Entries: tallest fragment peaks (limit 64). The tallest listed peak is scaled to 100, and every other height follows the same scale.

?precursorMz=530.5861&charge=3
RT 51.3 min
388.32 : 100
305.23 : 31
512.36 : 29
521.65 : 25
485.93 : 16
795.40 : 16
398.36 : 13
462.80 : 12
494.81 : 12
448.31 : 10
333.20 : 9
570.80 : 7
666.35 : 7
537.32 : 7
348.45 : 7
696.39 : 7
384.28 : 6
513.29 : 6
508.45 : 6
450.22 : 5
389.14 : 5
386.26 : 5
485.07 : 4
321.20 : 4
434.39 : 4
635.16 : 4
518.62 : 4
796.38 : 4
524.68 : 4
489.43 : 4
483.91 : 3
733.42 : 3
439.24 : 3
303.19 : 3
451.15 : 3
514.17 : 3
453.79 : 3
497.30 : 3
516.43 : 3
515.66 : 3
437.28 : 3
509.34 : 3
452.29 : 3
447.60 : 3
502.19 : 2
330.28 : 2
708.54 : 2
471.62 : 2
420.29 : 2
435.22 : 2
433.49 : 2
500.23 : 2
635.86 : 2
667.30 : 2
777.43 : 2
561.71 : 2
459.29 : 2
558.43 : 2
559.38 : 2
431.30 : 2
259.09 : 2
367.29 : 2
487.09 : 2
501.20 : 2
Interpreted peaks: 303.19 -> y2 +QR, 450.22 -> y3 +F, 537.32 -> y4 +S, 666.35 -> y5 +E, 398.36 -> y6^2 +E, 696.39 -> b3 +[+304.2071]-M[+15.9949]ED, 462.80 -> b5^2 +VE, 795.40 -> y6 or b4, 667.30 -> y5 isotope
Shortlist: {"[+304.2071]-M[+15.9949]EDVEESFQR": "90%"}
PTMs: a TMTpro tag on the N-terminus and oxidation on M1
Chemical formula: C60[13C]7H105N15[15N]2O25S
Calculated monoisotopic mass: 1588.7364 Da
Precursor mass error: +0.1 ppm
Bonds covered: 6 of 9
Observed mass: 1588.736 Da
Order taken from the database: M1-D3, Q9-R10

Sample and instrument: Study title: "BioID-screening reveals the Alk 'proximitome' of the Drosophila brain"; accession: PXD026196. Source species: Drosophila melanogaster. Proteins were subjected to digestion with trypsin. Instrument: Orbitrap Fusion Lumos, CID. The fragment scans are low resolution (about ±0.5 m/z).